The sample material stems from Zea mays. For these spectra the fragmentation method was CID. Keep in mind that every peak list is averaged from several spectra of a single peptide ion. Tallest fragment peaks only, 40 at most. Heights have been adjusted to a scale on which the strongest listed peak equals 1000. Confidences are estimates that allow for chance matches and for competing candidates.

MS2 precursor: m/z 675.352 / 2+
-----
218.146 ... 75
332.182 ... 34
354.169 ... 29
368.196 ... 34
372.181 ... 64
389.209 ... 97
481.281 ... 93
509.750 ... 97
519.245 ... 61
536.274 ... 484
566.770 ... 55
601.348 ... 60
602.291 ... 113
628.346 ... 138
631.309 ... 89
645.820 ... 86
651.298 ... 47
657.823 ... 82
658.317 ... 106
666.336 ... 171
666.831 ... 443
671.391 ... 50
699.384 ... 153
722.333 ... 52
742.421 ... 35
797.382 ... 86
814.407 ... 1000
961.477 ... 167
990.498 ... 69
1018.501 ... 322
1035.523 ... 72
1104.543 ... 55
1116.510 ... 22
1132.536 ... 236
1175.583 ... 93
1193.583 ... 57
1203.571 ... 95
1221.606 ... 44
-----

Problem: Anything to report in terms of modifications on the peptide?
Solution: No reportable modification.

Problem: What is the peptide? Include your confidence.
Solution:
#1 RPNLFADFGNAK 99%

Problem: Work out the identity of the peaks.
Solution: {"218.146": "y2", "332.182": "y3", "368.196": "b3", "372.181": "y4-NH3", "389.209": "y4", "481.281": "b4", "509.750": "b9 2+", "519.245": "y5-NH3", "536.274": "y5", "566.770": "b10 2+", "602.291": "b11 2+", "628.346": "b5", "651.298": "y6", "658.317": "int PNLFAD", "666.336": "precursor-H2O 2+", "666.831": "precursor-NH3 2+", "671.391": "a6", "699.384": "b6", "722.333": "y7", "797.382": "b7-NH3", "814.407": "b7", "961.477": "b8", "990.498": "a9", "1018.501": "b9", "1104.543": "a10", "1132.536": "b10", "1175.583": "a11", "1193.583": "y11", "1203.571": "b11"}

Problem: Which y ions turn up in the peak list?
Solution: y2, y3, y4, y5, y6, y7 and y11.

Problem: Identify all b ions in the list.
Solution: b3, b4, b5, b6, b7, b8, b9, b10 and b11.